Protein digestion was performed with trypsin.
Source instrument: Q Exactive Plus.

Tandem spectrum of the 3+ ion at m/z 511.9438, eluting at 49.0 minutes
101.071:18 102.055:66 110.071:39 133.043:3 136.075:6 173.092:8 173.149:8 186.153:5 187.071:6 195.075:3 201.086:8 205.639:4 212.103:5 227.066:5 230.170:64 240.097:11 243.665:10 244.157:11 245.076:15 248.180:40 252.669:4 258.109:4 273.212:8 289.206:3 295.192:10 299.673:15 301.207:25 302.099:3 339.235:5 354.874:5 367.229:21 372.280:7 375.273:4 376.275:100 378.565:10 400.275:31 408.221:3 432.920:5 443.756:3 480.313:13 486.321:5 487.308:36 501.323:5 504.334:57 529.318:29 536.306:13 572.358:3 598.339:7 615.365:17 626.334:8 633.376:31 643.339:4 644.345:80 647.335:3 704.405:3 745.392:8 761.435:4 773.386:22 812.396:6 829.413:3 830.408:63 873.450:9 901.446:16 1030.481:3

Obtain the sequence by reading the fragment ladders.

At charge 3+, a precursor m/z of 511.9438 gives a neutral mass of 1532.810 Da.

Reading the y ions from the C-terminus, with water plus a proton (19.018) as the start:
y1 376.275: +357.257 = K(+229.16)
y2 504.334: +128.059 = Q
y3 633.376: +129.042 = E
y ion 761.435: +128.059 = a gap that fits Q, or A + G (order open)
From the last y ion to the intact peptide (MH+): 772.38 = an unread stretch

b series read N-terminus first; origin at a proton (1.007):
b1 301.207: +300.200 = A with the terminal +229.16
b2 400.275: +99.068 = V
b3 529.318: +129.043 = E
b4 644.345: +115.027 = D
b5 773.386: +129.041 = E
b6 830.408: +57.022 = G
b7 901.446: +71.038 = A
b8 1030.481: +129.035 = E
Mass difference, last b ion to MH+ minus H2O: 485.33 = a gap that fits K(+229.16) + Q (order open)

The peptide matched here is (tmt)-AVEDEGAEQK(tmt); its mass is calculated as 1532.809 Da.

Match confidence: 0.99
Peaks accounted for: 376.275 is y1; 644.345 is b4; 102.055 is imm(E); 230.170 is whole tag; 830.408 is b6; 504.334 is y2; 487.308 is y2-NH3; 633.376 is y3; 400.275 is b2; 529.318 is b3; 301.207 is b1; 773.386 is b5; 101.071 is imm(Q); 615.365 is y3-H2O; 901.446 is b7; 245.076 is int ED; 240.097 is int EQ-H2O; 244.157 is y2-NH3^2; 873.450 is y6-NH3; 173.092 is int AE-CO; 745.392 is a5; 626.334 is b4-H2O; 273.212 is a1; 201.086 is int AE; 372.280 is a2; 812.396 is b6-H2O; 187.071 is int EG; 486.321 is y2-H2O; 227.066 is int ED-H2O; 501.323 is a3; 258.109 is int EQ; 761.435 is y5; 252.669 is y2^2; 302.099 is int DEG; 1030.481 is b8